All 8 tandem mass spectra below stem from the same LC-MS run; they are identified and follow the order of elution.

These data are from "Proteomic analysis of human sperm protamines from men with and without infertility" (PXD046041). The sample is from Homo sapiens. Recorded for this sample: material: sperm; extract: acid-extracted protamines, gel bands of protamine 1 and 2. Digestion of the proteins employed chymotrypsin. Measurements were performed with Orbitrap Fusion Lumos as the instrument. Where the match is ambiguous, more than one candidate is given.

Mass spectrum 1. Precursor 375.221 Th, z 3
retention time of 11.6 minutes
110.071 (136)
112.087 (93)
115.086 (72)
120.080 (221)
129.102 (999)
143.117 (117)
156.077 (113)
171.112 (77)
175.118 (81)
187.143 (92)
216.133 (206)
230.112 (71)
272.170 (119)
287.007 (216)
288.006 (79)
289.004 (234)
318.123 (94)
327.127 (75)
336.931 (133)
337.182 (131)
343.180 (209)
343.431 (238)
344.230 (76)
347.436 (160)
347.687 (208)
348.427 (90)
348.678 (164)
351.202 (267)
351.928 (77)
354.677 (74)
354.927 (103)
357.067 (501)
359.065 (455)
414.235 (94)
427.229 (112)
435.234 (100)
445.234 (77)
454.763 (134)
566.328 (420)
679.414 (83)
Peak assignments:
  351.202 y3
  566.328 y5
  679.414 y6
  454.763 y9(2+)
  216.133 b2
  427.229 b5-H2O
  230.112 internal GAT
  344.230 internal SKK
  120.080 imm F
Sequence: SKGATISKKGF (high, 90%)
Explained intensity: 23%
Backbone bonds with an ion: 4 of 10
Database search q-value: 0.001
Protein: Histone H2B type 1-A (H2BC1, Q96A08)

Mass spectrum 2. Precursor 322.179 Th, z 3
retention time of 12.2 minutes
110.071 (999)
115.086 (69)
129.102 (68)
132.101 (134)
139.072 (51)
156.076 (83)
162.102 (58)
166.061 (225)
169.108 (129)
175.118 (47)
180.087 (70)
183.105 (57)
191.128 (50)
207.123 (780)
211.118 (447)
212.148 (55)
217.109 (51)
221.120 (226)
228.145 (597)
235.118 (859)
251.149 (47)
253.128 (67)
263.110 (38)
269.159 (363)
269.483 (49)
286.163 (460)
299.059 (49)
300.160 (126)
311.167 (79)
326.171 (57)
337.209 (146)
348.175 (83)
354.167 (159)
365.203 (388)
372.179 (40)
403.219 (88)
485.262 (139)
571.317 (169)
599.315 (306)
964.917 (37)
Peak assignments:
  132.101 y1
  269.159 y2
  228.145 b2
  365.203 b3
  183.105 b3(2+)
  599.315 b5
  300.160 b5(2+)
  251.149 y2-H2O
  485.262 y4-H2O
  211.118 b2-NH3
  348.175 b3-NH3
  337.209 a3
  571.317 a5
  207.123 internal HP-CO
  235.118 internal HP
  372.179 internal HPH
  110.071 imm H
Sequence: ARHPHPHL (very high, 99%)
Explained intensity: 71%
Backbone bonds with an ion: 5 of 7
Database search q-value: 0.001
Protein: Kappa-casein (CSN3, P02668)

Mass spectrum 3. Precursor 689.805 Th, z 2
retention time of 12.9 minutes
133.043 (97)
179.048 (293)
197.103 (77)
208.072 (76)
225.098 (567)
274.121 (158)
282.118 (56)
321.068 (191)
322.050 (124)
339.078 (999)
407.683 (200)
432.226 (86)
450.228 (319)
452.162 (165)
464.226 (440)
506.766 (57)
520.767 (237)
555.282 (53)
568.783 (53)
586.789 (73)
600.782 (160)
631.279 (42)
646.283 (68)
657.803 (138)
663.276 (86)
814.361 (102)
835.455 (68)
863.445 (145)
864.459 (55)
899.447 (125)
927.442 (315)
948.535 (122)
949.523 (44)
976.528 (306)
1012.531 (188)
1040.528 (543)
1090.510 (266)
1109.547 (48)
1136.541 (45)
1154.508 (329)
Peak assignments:
  179.048 y1
  339.078 y2
  452.162 y3
  1154.508 y9
  646.283 y10(2+)
  225.098 b2
  282.118 b3
  814.361 b7
  407.683 b7(2+)
  927.442 b8
  464.226 b8(2+)
  1040.528 b9
  520.767 b9(2+)
  600.782 b10(2+)
  321.068 y2-H2O
  1090.510 y9-CH4SO
  863.445 b8-CH4SO
  976.528 b9-CH4SO
  197.103 a2
  899.447 a8
  1012.531 a9
  657.803 precursor-CH4SO(2+)
  274.121 internal IC(cam)
  133.043 imm C(cam)
Sequence: SHGTRM(ox)QIIC(cam)C(cam) (very high, 99%)
Explained intensity: 82%
Backbone bonds with an ion: 7 of 10
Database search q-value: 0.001
Protein: Acrosomal protein SP-10 (ACRV1, P26436)

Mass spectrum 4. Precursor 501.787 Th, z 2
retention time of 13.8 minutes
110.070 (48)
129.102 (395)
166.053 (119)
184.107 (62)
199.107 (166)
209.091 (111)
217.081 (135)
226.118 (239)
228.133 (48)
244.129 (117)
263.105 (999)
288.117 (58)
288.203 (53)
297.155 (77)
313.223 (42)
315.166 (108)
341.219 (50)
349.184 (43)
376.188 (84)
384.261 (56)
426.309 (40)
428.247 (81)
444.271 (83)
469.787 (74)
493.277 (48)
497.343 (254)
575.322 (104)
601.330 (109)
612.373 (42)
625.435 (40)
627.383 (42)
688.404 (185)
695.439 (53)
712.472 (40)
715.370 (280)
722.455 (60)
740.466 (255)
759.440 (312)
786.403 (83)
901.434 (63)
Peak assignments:
  166.053 y1
  263.105 y2
  376.188 y3
  575.322 y5
  688.404 y6
  759.440 y7
  444.271 y8(2+)
  244.129 b2
  315.166 b3
  428.247 b4
  627.383 b6
  740.466 b7
  199.107 y2-CH4SO
  695.439 y7-CH4SO
  226.118 b2-H2O
  297.155 b3-H2O
  722.455 b7-H2O
  712.472 a7
  469.787 precursor-CH4SO(2+)
  493.277 precursor-NH3(2+)
  313.223 internal KAL
  384.261 internal ALKA
  426.309 internal LKAL
Sequence: DKALKALPM(ox) (very high, 99%)
Explained intensity: 64%
Backbone bonds with an ion: 7 of 8
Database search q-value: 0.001
Protein: Beta-lactoglobulin (LGB, P02754)

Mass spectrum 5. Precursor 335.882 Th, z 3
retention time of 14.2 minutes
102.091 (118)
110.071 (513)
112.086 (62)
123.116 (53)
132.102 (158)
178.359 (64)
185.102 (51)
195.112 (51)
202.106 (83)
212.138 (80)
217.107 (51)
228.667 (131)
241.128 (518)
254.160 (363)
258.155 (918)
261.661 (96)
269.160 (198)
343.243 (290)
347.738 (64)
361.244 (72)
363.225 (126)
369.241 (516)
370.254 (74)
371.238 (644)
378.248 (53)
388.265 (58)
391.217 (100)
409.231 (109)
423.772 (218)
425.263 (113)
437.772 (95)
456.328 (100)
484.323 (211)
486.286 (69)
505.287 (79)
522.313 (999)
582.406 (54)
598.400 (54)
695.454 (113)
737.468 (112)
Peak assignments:
  132.102 y1
  269.160 y2
  425.263 y3
  522.313 y4
  261.661 y4(2+)
  258.155 b2
  371.238 b3
  484.323 b4
  737.468 b6
  369.241 b6(2+)
  437.772 b7(2+)
  505.287 y4-NH3
  241.128 b2-NH3
  343.243 a3
  456.328 a4
  254.160 internal PR
  391.217 internal PRH
  110.071 imm H
  112.086 imm R-NH3
Sequence: TRIIPRHL (very high, 99%)
Explained intensity: 78%
Backbone bonds with an ion: 6 of 7
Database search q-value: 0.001

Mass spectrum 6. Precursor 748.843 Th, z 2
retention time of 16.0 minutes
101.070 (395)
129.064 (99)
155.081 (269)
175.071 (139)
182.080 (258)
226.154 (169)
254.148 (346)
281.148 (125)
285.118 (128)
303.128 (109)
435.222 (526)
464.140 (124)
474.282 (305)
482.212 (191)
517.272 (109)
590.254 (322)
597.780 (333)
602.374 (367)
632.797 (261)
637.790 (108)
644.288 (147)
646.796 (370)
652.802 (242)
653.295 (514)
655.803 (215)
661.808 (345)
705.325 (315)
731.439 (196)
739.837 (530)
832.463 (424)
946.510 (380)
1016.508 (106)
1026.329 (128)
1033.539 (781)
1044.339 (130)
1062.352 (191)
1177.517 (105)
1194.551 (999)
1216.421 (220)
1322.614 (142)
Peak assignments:
  474.282 y3
  602.374 y4
  832.463 y6
  1194.551 y9
  597.780 y9(2+)
  1322.614 y10
  661.808 y10(2+)
  705.325 y11(2+)
  175.071 b2
  303.128 b3
  590.254 b10(2+)
  646.796 b11(2+)
  1016.508 y8-H2O
  1177.517 y9-NH3
  652.802 y10-H2O(2+)
  653.295 y10-NH3(2+)
  285.118 b3-H2O
  637.790 b11-H2O(2+)
  739.837 precursor-H2O(2+)
  464.140 internal C(cam)SN(deam)T
  101.070 imm Q
Sequence: SSQC(cam)SN(deam)TEKRLW (high, 85%)
Explained intensity: 58%
Backbone bonds with an ion: 8 of 11
Protein: Semenogelin-2 (SEMG2, Q02383)

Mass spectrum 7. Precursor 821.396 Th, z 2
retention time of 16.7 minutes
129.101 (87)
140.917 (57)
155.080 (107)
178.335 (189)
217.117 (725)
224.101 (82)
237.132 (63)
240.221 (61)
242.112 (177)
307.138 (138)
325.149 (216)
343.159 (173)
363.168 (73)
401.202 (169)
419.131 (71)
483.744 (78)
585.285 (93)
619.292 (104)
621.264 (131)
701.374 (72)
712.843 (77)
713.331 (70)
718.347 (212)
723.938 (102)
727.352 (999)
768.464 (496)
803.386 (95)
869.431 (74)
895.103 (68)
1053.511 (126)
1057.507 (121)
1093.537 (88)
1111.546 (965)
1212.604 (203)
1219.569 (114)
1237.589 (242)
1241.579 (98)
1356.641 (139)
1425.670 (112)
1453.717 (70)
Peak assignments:
  217.117 y2
  401.202 y4
  585.285 y6
  1111.546 y10
  1212.604 y11
  1356.641 y13
  1453.717 y14
  727.352 y14(2+)
  343.159 b4
  1057.507 b10
  1241.579 b12
  1425.670 b14
  713.331 b14(2+)
  1093.537 y10-H2O
  718.347 y14-H2O(2+)
  325.149 b4-H2O
  155.080 internal PG
  224.101 internal PGS-H2O
  242.112 internal PGS
Sequence: STPGSTPSRWPSPSPT (very high, 99%)
Explained intensity: 66%
Backbone bonds with an ion: 8 of 15
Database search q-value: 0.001
Protein: Protein MENT (MENT, Q9BUN1)

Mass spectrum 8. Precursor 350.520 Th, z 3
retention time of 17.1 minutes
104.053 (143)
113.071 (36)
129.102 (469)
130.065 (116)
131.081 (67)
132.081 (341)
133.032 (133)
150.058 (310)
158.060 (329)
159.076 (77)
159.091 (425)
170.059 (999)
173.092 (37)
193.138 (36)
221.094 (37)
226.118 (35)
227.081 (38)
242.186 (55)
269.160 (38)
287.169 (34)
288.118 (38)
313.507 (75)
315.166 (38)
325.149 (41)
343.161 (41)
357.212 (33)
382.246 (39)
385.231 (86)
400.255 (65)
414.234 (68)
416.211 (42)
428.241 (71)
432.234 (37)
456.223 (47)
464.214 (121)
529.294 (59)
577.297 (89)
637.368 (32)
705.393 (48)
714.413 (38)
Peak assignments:
  150.058 y1
  221.094 y2
  464.214 y4
  577.297 y5
  705.393 y6
  432.234 y8(2+)
  456.223 b4-NH3
  269.160 internal GTK-H2O
  287.169 internal GTK
  315.166 internal KDA
  357.212 internal IKD
  400.255 internal GTKI
  104.053 imm M
  159.091 imm W
Sequence: WGTKIKDAM (very high, 99%)
Explained intensity: 30%
Backbone bonds with an ion: 6 of 8
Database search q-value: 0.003
Protein: Chymotrypsinogen A (P00766)